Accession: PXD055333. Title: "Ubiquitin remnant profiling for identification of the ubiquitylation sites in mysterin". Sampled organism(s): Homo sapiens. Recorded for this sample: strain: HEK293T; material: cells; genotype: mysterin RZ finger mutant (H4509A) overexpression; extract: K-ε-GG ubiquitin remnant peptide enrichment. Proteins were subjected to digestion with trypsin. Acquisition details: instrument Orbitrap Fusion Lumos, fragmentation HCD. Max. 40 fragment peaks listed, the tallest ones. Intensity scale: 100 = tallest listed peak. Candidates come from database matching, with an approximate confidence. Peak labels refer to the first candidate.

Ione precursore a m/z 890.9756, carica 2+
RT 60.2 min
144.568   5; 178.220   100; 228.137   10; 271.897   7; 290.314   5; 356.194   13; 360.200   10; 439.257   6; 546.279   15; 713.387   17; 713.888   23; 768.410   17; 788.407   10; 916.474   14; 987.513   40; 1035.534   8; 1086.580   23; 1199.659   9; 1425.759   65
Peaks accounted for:
360.200,y3 +GQR
546.279,y4 +W
916.474,y6 +QK(gg)
987.513,y7 +A
1086.580,y8 +V
1199.659,y9 +L
1425.759,y11 +PE
713.387,y11++
228.137,b2 +LN
356.194,b3 +Q
768.410,y12-H2O++
439.257,internal-PELV
713.888,y11++ isotope
Putative peptide: LNQPELVAQK(gg)WGQR
Confidence in the match: confident
Theoretical neutral mass: 1779.9380 Da
Mass error: -0.8 ppm
Share of listed intensity explained: 66%
Bonds covered: 8 of 13
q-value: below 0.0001
Taxon: Homo sapiens
Precursor neutral mass: 1779.937 Da
Order not fixed by the main ion series: L1-N2, P4-E5, Q9-K10, G12-R14